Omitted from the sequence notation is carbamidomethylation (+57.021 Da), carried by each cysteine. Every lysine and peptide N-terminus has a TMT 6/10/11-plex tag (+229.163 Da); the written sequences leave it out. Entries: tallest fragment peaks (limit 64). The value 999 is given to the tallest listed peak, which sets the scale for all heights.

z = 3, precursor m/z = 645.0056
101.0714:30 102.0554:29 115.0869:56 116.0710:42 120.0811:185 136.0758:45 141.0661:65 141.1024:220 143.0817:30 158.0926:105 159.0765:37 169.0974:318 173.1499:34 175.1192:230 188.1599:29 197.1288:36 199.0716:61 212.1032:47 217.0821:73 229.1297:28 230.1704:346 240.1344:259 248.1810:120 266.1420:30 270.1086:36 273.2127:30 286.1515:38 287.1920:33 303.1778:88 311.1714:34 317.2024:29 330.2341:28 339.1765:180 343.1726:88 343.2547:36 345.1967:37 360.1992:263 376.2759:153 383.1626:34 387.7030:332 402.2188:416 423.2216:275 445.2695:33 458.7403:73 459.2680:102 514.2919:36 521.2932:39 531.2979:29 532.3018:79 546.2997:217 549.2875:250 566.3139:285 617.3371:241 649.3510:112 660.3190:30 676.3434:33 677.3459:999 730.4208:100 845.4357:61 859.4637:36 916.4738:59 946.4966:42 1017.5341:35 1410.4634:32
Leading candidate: GDFQPAAASELASVGGAR - confident, 99%
Mods: only the fixed ones; Formula: C80[13C]4H134N23[15N]O28; Monoisotopic mass: 1931.9904 Da; Mass error: +2.4 ppm; Matched intensity: 71%; Protein: Guanylate-binding protein N-terminal domain-containing protein (EHUX00137_LOCUS37742, A0A7S3TFN0); Protein's organism: Emiliania huxleyi
Annotation:
101.0714  Q immonium
102.0554  E immonium
115.0869  int. AA-CO
120.0811  F immonium
141.0661  int. AS-H2O
141.1024  int. PA-CO
143.0817  int. AA
158.0926  y1-NH3
159.0765  int. AS
169.0974  int. PA
175.1192  y1
199.0716  int. SE-H2O
217.0821  int. SE
229.1297  y2-NH3
230.1704  whole tag
240.1344  int. PAA
286.1515  y3-NH3
287.1920  b1
303.1778  y3
311.1714  int. PAAA
343.1726  y4-NH3
360.1992  y4
402.2188  b2
459.2680  y5
521.2932  a3
546.2997  y6
549.2875  b3
617.3371  y7
649.3510  a4
660.3190  b4-NH3
677.3459  b4
730.4208  y8
845.4357  b6
859.4637  y9
916.4738  b7
946.4966  y10
1017.5341  y11

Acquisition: The sample material stems from Emiliania huxleyi. Cells sonicated in SDS buffer, FASP/on-filter tryptic digest, TMT labelling, C18 desalting; nanoLC (EASY-nLC 1000, C18, 4 h gradient) on Q Exactive HF. The digesting enzyme was trypsin. The instrument in this experiment was Q Exactive HF; ions were fragmented by HCD.